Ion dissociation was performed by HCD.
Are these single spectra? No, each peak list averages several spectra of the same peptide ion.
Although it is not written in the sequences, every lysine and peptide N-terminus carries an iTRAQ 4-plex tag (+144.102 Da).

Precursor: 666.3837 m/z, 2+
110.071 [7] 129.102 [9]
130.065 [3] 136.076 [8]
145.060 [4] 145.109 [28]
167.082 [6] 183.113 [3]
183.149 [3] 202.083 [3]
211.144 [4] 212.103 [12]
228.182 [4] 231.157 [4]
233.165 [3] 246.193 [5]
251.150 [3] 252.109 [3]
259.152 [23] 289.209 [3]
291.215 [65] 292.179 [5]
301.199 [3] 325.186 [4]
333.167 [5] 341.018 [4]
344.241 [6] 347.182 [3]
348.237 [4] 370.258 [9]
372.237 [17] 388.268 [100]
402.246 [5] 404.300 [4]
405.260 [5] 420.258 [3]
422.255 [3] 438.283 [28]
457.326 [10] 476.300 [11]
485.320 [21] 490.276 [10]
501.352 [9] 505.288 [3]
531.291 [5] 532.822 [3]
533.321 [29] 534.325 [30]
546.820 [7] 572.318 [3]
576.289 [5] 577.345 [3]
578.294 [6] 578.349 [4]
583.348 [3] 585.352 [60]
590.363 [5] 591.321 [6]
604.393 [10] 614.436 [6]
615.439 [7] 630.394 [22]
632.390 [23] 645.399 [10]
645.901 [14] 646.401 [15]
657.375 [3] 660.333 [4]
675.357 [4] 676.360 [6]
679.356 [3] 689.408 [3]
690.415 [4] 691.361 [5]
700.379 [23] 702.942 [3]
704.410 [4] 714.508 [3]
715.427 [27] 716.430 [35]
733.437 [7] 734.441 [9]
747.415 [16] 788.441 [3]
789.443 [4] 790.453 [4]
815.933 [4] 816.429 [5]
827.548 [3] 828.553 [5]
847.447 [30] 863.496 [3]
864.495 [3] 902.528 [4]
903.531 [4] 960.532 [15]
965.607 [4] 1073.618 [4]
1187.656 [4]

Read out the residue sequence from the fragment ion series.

Given a precursor m/z of 666.3837 and a charge of 2+, the neutral mass equals 1330.753 Da.

The y ions, taken from the C-terminus, build up from water plus a proton (19.018):
y1 291.215: +272.197 = K(+144.10)
y2 438.283: +147.068 = F
y3 585.352: +147.069 = F
y4 700.379: +115.027 = D
y5 847.447: +147.068 = F
y6 960.532: +113.085 = L/I
y7 1073.618: +113.086 = L/I
From the final y ion to the full peptide (MH+): 258.14 = N with the terminal +144.10

Series: b; read from: N-terminus; start: a proton (1.007):
b1 259.152: +258.145 = N with the terminal +144.10
b2 372.237: +113.085 = L/I
b3 485.320: +113.083 = L/I
b4 632.390: +147.070 = F
b5 747.415: +115.025 = D
MH+ - H2O - last b ion: 566.33 = a gap (residues unknown)

With a calculated mass of 1330.753 Da, NILFDFFK is the matched peptide. The ladders do not distinguish L from I.

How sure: 0.99
What each peak is: 291.22 (y1), 585.35 (y3), 847.45 (y5), 438.28 (y2), 145.11 (tag ion), 259.15 (b1), 632.39 (b4), 700.38 (y4), 485.32 (b3), 372.24 (b2), 747.42 (b5), 960.53 (y6), 604.39 (a4), 457.33 (a3), 344.24 (a2), 231.16 (a1), 1073.62 (y7), 657.38 (precursor-18(2+))